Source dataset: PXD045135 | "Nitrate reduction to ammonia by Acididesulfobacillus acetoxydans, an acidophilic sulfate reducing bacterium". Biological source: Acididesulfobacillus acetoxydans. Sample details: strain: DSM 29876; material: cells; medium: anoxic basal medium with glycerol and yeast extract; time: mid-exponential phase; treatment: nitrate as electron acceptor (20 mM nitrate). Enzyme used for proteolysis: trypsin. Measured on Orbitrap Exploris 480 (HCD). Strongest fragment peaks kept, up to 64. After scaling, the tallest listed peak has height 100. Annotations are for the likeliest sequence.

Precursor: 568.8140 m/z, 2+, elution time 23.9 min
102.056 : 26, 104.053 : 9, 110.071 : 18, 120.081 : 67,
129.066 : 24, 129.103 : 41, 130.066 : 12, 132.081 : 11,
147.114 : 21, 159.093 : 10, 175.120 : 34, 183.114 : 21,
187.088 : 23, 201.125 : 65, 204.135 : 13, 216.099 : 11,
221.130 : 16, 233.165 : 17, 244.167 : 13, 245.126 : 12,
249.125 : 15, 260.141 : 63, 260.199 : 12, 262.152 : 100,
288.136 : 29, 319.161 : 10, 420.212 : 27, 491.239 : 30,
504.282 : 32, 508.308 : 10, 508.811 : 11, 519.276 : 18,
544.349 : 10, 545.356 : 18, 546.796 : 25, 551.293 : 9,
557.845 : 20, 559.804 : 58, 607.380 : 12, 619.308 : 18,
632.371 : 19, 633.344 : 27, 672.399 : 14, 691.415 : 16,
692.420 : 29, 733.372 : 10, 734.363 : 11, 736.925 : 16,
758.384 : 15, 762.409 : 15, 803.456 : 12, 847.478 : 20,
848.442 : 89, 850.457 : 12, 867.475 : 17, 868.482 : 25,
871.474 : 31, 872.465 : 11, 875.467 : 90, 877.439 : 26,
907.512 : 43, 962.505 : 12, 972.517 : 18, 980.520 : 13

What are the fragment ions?
175.120 y1 +R, 262.152 y2 +S, 504.282 y4 +LE, 619.308 y5 +D, 249.125 b2 +FT, 633.344 b5 +LRD, 875.467 b7 +LE, 962.505 b8 +S, 245.126 y2-NH3, 758.384 y6-NH3, 871.474 y7-NH3, 972.517 y8-NH3, 221.130 a2, 847.478 a7, 559.804 p-H2O++, 102.056 immonium E, 120.081 immonium F

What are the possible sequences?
{"FTLRDLESR": "90%"}

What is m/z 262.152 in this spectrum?
What appears at m/z 262.152 is y2, namely the last 2 residues (SR), charge 1+.